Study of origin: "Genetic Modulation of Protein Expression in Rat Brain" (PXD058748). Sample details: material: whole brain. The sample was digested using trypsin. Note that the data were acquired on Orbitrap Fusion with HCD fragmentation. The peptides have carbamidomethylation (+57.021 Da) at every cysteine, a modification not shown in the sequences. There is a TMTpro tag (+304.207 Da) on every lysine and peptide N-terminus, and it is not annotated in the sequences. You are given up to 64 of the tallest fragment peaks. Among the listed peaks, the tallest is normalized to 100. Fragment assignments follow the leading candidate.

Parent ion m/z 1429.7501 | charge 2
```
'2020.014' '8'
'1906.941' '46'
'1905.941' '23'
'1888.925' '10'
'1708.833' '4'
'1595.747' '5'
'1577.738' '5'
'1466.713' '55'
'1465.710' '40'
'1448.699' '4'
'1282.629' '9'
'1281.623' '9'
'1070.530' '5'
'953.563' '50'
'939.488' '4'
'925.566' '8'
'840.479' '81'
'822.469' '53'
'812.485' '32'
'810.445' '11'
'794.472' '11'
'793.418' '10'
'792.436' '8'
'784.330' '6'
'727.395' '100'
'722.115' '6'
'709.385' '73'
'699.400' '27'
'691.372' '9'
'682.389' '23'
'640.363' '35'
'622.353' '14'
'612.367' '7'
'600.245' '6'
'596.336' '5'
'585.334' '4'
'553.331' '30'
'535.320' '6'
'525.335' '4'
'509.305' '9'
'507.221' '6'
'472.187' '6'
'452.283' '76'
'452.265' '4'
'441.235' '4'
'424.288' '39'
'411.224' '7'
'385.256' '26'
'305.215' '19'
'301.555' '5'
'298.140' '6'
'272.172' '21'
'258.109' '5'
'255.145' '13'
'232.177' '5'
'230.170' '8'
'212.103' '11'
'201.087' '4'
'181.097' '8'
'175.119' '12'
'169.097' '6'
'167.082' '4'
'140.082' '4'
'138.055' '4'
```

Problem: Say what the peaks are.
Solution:
175.119  y1 +R
272.172  y2 +P
385.256  y3 +L
585.334  y5 +AE
682.389  y6 +P
810.445  y7 +Q
939.488  y8 +E
1070.530  y9 +M
1281.623  y11 +PN
1465.710  y13 +PS
1905.941  y17
452.283  b1 +F
553.331  b2 +T
640.363  b3 +S
727.395  b4 +S
840.479  b5 +L
953.563  b6 +L
255.145  y2-NH3
792.436  y7-H2O
793.418  y7-NH3
1577.738  y14-NH3
1888.925  y17-NH3
535.320  b2-H2O
622.353  b3-H2O
709.385  b4-H2O
822.469  b5-H2O
424.288  a1
525.335  a2
612.367  a3
699.400  a4
812.485  a5
925.566  a6
169.097  int(PA)
201.087  int(AE)
212.103  int(PN)
258.109  int(EQ)
298.140  int(PAE)
411.224  int(PAEL)
441.235  int(PTLE)
472.187  int(PNME)
600.245  int(PNMEQ)
305.215  whole tag
1282.629  y11 13C
1466.713  y13 13C
1906.941  y17 13C

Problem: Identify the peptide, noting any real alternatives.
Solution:
- FTSSLLPTLEPSPNMEQPAELPR (prob. 99%)